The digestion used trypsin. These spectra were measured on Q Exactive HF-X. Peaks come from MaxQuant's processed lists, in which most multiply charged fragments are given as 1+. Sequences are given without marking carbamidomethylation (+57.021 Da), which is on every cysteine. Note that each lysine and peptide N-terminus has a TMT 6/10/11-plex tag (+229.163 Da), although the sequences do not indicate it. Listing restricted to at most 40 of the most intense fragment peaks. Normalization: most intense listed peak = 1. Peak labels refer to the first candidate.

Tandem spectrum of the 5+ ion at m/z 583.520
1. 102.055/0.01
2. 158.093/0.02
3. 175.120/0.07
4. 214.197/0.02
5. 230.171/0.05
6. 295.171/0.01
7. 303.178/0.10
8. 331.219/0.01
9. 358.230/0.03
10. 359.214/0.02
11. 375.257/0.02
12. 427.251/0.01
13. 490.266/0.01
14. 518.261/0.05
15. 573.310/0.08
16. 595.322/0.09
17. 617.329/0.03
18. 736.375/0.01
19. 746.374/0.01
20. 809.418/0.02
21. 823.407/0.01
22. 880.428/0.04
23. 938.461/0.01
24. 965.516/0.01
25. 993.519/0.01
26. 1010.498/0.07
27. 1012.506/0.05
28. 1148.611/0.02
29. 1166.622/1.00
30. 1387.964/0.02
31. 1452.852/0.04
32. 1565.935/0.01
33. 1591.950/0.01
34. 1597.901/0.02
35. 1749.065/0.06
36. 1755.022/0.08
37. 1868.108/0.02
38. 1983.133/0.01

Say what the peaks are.
imm. E 102.06
y1-NH3 158.09
y1 175.12
tag ion 230.17
y2 303.18
b1 358.23
a2 490.27
b2 518.26
b3 617.33
b4 746.37
y11 1755.02
y12 1868.11
y13 1983.13

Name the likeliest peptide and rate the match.
QCVENADLPEGEKKPIDQR - 99%